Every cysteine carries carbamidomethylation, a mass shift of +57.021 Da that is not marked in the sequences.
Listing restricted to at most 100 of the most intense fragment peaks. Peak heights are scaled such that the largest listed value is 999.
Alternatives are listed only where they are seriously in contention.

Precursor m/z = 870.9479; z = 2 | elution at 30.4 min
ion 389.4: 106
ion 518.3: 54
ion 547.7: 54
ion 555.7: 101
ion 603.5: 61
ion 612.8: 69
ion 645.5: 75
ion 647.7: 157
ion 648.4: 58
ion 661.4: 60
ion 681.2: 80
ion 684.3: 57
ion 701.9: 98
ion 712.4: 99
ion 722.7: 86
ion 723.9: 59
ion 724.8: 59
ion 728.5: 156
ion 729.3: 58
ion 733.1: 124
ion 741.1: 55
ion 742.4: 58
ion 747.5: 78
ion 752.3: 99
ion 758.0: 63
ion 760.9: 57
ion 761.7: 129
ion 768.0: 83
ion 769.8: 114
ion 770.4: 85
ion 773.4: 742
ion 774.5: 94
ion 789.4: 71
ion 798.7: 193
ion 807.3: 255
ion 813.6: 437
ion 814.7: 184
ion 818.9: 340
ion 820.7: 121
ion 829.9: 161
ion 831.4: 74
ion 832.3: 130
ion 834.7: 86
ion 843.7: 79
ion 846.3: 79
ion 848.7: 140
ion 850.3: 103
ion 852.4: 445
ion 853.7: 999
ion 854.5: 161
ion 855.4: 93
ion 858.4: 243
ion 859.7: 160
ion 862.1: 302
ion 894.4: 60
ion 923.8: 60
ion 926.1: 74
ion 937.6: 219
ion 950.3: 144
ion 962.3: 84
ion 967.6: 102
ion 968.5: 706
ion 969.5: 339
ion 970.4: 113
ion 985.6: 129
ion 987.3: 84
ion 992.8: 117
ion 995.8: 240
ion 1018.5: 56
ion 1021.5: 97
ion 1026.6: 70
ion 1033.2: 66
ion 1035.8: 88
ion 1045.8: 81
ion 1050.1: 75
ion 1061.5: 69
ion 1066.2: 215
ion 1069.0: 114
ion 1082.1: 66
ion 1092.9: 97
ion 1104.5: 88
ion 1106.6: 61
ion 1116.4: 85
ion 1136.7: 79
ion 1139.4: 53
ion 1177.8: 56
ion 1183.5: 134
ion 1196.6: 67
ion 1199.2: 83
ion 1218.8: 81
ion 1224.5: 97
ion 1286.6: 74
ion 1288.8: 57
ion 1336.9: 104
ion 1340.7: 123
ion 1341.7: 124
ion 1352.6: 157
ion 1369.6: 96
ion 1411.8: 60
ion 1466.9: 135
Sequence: DREGFFTN[+0.9840]GLTLGGKK, 0.99
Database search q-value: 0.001
Source protein: Profilin-2 (Pfn2, Q9EPC6)
Protein positions: 55-70
Order not shown by the fragments: R2-E3, G4-F5, G9-L10, T11-L12
Ions assigned:
853.7: b7
773.4: y8
968.5: b8
813.6: y15^2
969.5: b8 iso1
862.1: parent-18^2
854.5: b7 iso1
1352.6: b12
950.3: b8-18
1466.9: b14
1341.7: y13 iso1
1340.7: y13
389.4: y4
752.3: b6
774.5: y8 iso1
1136.7: y11
603.5: y6

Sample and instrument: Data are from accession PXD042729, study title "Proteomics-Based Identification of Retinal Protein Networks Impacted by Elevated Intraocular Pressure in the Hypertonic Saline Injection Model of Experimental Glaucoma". Organism: Rattus norvegicus. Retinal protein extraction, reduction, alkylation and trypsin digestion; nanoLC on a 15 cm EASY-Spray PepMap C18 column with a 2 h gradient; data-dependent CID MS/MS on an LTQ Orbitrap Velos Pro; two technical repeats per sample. Proteolytic enzyme: trypsin. MS/MS acquired on LTQ Orbitrap Velos. Low-resolution MS/MS; allow 0.5 m/z on fragment masses.